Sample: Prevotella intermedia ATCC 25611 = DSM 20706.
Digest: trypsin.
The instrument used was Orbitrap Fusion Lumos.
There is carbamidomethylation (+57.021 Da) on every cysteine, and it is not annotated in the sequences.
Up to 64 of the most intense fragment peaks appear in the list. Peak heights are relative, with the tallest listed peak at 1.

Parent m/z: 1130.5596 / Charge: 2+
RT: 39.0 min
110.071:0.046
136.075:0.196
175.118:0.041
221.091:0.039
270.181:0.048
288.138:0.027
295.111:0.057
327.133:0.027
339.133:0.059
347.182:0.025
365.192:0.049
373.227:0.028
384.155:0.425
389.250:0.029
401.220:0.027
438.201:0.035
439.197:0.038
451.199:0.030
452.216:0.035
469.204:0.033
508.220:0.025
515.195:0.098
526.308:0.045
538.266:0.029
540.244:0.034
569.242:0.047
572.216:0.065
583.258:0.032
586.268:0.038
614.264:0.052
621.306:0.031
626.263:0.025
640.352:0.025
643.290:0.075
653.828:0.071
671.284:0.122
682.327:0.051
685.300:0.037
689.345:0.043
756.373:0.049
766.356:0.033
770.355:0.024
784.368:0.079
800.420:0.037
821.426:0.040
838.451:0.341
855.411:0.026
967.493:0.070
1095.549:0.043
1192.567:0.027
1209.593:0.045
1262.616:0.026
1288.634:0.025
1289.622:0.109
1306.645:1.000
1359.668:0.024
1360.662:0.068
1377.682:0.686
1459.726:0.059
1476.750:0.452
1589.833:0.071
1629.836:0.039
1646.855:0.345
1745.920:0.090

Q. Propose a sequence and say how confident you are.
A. GYYMVGIVAPNQEPTNHTLR
Chance of being right: 99%

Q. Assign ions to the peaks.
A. 175.118 -> y1, 389.250 -> y3, 526.308 -> y4, 640.352 -> y5, 838.451 -> y7, 967.493 -> y8, 1095.549 -> y9, 1209.593 -> y10, 1306.645 -> y11, 653.828 -> y11++, 1377.682 -> y12, 689.345 -> y12++, 1476.750 -> y13, 1589.833 -> y14, 1646.855 -> y15, 1745.920 -> y16, 221.091 -> b2, 384.155 -> b3, 515.195 -> b4, 614.264 -> b5, 671.284 -> b6, 784.368 -> b7, 821.426 -> y7-NH3, 1192.567 -> y10-NH3, 1288.634 -> y11-H2O, 1289.622 -> y11-NH3, 1359.668 -> y12-H2O, 1360.662 -> y12-NH3, 1459.726 -> y13-NH3, 1629.836 -> y15-NH3, 766.356 -> b7-H2O, 586.268 -> a5, 643.290 -> a6, 756.373 -> a7, 270.181 -> int(VGI), 288.138 -> int(MVG), 295.111 -> int(YM), 327.133 -> int(YY), 401.220 -> int(MVGI), 451.199 -> int(YMVG), 469.204 -> int(PNQE), 110.071 -> imm(H), 136.075 -> imm(Y)

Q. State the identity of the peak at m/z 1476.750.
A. Ion: y13. m/z: 1476.750. Corresponds to the last 13 residues (VAPNQEPTNHTLR), charge 1+.

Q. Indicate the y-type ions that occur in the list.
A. y1, y3, y4, y5, y7, y8, y9, y10, y11, y12, y13, y14, y15 and y16.

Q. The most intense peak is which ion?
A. Ion y11 is the peak at m/z 1306.645: the last 11 residues (PNQEPTNHTLR), charge 1+.

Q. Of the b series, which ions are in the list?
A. b2, b3, b4, b5, b6 and b7.